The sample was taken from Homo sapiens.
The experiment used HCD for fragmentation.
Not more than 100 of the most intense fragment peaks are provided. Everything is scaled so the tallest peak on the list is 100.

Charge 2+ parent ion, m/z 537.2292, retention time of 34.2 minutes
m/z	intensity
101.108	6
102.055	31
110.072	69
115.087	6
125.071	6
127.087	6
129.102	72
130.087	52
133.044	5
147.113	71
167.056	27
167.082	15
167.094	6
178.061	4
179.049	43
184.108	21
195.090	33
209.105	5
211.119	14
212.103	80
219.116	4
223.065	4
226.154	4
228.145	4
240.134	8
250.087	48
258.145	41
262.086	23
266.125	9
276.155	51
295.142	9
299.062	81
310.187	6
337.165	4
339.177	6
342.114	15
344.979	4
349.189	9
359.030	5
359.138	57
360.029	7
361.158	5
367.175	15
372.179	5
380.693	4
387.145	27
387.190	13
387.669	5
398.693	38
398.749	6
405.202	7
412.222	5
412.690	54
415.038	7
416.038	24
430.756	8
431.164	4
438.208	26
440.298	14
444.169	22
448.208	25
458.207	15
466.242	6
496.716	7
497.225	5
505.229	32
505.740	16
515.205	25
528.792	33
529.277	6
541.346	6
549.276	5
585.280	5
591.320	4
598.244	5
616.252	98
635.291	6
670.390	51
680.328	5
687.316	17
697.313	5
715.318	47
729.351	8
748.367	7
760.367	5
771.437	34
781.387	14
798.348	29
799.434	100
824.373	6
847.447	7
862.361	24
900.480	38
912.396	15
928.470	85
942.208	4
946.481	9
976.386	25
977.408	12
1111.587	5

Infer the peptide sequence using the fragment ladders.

The precursor sits at m/z 537.2292 with charge 2+, so the neutral mass is 1072.444 Da.

y series read C-terminus first; origin at water plus a proton (19.018):
y1 179.049: +160.031 = C(+57.02)
y2 250.087: +71.038 = A
y3 387.145: +137.058 = H
y4 444.169: +57.024 = G
y5 515.205: +71.036 = A
y6 616.252: +101.047 = T
y7 715.318: +99.066 = V
y8 862.361: +147.043 = M(+15.99)
y9 976.386: +114.025 = N
MH+ - last y ion: 97.07 = P

b series, N-terminal residue first, counted from a proton (1.007):
b2 212.103: +211.096 = a gap consistent with N + P
b3 359.138: +147.035 = M(+15.99)
b4 458.207: +99.069 = V
b 687.316: +229.109 = a gap consistent with Q + T
b 824.373: +137.057 = H
Remainder from the last b ion to MH+ minus water: 231.07 = a gap consistent with A + C(+57.02)

We match the spectrum to PNM[Oxidation]VTAGHAC[Carbamidomethyl], calculated mass 1072.443 Da.

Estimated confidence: confident
Interpreted peaks: 110.072 (imm. H) | 133.044 (imm. C(cam)) | 179.049 (y1) | 184.108 (a2) | 212.103 (b2) | 250.087 (y2) | 266.125 (internal AGH) | 295.142 (b3-CH4SO) | 337.165 (internal AGHA) | 342.114 (b3-NH3) | 359.138 (b3) | 367.175 (internal TAGH) | 387.145 (y3) | 412.690 (b8^2+) | 444.169 (y4) | 448.208 (b9^2+) | 458.207 (b4) | 505.229 (precursor-CH4SO^2+) | 515.205 (y5) | 598.244 (y6-H2O) | 616.252 (y6) | 687.316 (b7) | 697.313 (y7-H2O) | 715.318 (y7) | 824.373 (b8) | 862.361 (y8) | 912.396 (y9-CH4SO) | 976.386 (y9)